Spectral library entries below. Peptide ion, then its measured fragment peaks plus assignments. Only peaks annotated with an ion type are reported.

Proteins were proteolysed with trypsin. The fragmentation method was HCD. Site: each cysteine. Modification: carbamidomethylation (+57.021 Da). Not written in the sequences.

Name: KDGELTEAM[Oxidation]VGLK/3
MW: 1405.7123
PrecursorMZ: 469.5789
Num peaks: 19
129.102 999 y1-H2O
130.087 230 y1-NH3
147.113 405 y1
226.119 97 b2-H2O
244.130 109 b2
260.196 78 y2
317.218 172 y3
416.287 124 y4
430.190 136 b4
499.327 67 y5-CH4SO
515.285 111 a5
543.275 238 b5
563.324 108 y5
570.363 163 y6-CH4SO
626.316 112 b6-H2O
634.362 243 y6
644.321 69 b6
699.407 134 y7-CH4SO
763.404 193 y7
Posterior probability: 0.99

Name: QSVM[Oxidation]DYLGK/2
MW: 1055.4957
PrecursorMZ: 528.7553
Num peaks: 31
129.102 671 y1-H2O
130.086 209 y1-NH3
136.075 424 imm. Y
147.112 412 y1
186.123 200 y2-H2O
187.108 143 y2-NH3
188.103 52 a2
198.087 177 b2-H2O
199.071 80 b2-NH3
204.134 999 y2
216.097 51 b2
251.101 54 int(DY-CO)
263.070 117 int(M[Oxidation]D)
279.096 78 int(DY)
298.139 159 b3-NH3
317.218 317 y3
426.131 74 int(M[Oxidation]DY)
445.173 145 b4-NH3
480.281 330 y4
519.748 809 prec-H2O²⁺
559.219 251 b5-H2O
560.200 333 b5-NH3
595.307 513 y5
678.340 267 y6-CH4SO
722.278 253 b6-H2O
742.342 494 y6
777.409 167 y7-CH4SO
835.364 76 b7-H2O
841.410 82 y7
892.386 80 b8-H2O
928.439 62 y8
Posterior probability: 0.99

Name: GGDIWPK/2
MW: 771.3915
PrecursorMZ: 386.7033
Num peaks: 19
129.102 226 y1-H2O
130.086 168 y1-NH3
145.061 78 int(GD-CO)
147.113 356 y1
159.091 195 imm. W
173.056 129 int(GD)
201.123 235 int(DI-CO)
226.155 128 y2-H2O
229.118 27 int(DI)
230.077 320 b3
244.165 999 y2
272.169 34 y4²⁺
284.139 27 int(WP)
315.166 103 a4
343.161 214 b4
413.213 43 y3-NH3
430.244 489 y3
543.326 268 y4
658.354 251 y5
Posterior probability: 0.98

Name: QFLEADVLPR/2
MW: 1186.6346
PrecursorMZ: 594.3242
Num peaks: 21
120.081 832 imm. F
175.119 300 y1
183.149 164 int(LP-CO)
211.144 95 int(LP)
215.139 203 int(LE-CO)
243.133 510 int(LE)
255.145 112 y2-NH3
261.159 52 int(FL)
272.171 769 y2
314.170 108 int(LEA)
316.112 128 int(EAD)
372.190 421 b3-NH3
385.255 518 y3
484.325 445 y4
501.234 253 b4-NH3
572.273 131 b5-NH3
589.301 104 b5
599.352 678 y5
670.389 999 y6
781.421 123 y7-H2O
799.430 620 y7
Posterior probability: 0.99

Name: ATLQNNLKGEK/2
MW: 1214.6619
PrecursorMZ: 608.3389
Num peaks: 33
129.102 333 y1-H2O
130.086 161 y1-NH3
145.097 285 a2
147.113 350 y1
155.081 69 b2-H2O
173.092 448 b2
187.144 177 int(TL-CO)
197.128 69 int(TL-H2O)
215.139 52 int(TL)
242.150 299 int(LQ)
268.166 362 b3-H2O
333.177 418 y3
456.750 184 y8-H2O²⁺
457.240 255 y8-NH3²⁺
461.271 264 y4
465.755 256 y8²⁺
513.785 135 y9-NH3²⁺
522.297 900 y9²⁺
563.813 49 y10-H2O²⁺
572.818 324 y10²⁺
574.355 73 y5
599.334 305 prec-H2O²⁺
599.825 269 prec-NH3²⁺
688.397 258 y6
738.380 56 b7-NH3
785.414 174 y7-NH3
802.441 999 y7
912.498 138 y8-H2O
913.475 511 y8-NH3
930.501 726 y8
1026.558 52 y9-NH3
1043.582 527 y9
1069.564 124 b10
Posterior probability: 0.99